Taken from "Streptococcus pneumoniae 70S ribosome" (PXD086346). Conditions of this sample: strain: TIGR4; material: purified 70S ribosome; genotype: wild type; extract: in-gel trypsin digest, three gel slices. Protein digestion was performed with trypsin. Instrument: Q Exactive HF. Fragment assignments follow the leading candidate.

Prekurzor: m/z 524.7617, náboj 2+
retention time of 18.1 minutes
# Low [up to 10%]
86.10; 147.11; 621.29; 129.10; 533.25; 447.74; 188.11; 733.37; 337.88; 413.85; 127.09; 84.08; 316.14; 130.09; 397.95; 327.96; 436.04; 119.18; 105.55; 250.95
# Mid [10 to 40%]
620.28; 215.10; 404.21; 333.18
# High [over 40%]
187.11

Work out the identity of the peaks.
y1+ (147.11), y3+ (333.18), y4+ (404.21), y5+ (533.25), y6+ (620.28), y7+ (733.37), b2+ (215.10), y1-H2O+ (129.10), y1-NH3+ (130.09), immonium L/I (86.10)

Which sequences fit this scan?
* DVTLSEAGEK | 99%